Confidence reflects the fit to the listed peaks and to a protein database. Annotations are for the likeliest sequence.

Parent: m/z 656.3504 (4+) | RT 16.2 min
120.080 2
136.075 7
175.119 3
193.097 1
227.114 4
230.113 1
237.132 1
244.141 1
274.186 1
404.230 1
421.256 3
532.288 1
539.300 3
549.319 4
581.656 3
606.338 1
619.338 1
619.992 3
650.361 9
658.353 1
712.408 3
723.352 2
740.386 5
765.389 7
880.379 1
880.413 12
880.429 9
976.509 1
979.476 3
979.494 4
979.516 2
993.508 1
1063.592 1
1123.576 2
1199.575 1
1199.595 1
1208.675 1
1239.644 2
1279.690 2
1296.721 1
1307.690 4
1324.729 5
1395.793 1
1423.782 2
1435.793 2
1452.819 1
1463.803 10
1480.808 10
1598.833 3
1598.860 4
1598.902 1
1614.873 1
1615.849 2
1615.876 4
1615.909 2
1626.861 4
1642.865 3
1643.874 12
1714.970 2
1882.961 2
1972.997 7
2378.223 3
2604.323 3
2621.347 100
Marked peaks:
y1 +R: 175.119
y2 +V: 274.186
y3 +F: 421.256
y4 +Q: 549.319
y5 +T: 650.361
y6 +D: 765.389
y7 +D: 880.413
y8 +V: 979.476
y10 +GY: 1199.575
y16: 1882.961
b2 +SR: 244.141
b7: 740.386
b9 +PR: 993.508
b12 +FIA: 1324.729
b13 +V: 1423.782
b13++: 712.408
b14 +G: 1480.808
b15 +Y: 1643.874
b16+++ +V: 581.656
b17+++ +D: 619.992
b18 +D: 1972.997
b18+++: 658.353
y3-NH3: 404.230
y4-NH3: 532.288
b2-NH3: 227.114
b7-NH3: 723.352
b9-NH3: 976.509
b10-NH3: 1123.576
b12-NH3: 1307.690
b14-NH3: 1463.803
b15-NH3: 1626.861
a12: 1296.721
a13: 1395.793
a14: 1452.819
a15: 1615.876
internal TQ: 230.113
Imm-F: 120.080
Imm-Y: 136.075
Putative peptide: SRPGRGEPRFIAVGYVDDTQFVR
Confidence: secure
Modifications: none
Elemental formula: C116H180N36O34
Calculated monoisotopic mass: 2621.3463 Da
Mass error: +10.0 ppm
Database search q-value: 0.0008
Protein's organism: Homo sapiens
Neutral mass: 2621.372 Da

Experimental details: Sample from Homo sapiens. Experimental condition: run type: fraction series; strain: IHW09061; material: HLA-homozygous B lymphoblastoid cells; medium: RPMI with 15% fetal bovine serum and sodium pyruvate; extract: HLA-DQ-bound peptides (SPVL3 antibody affinity eluate); fraction: RP-HPLC fraction 22. Undigested sample; no protease applied. The instrument used was TripleTOF 5600.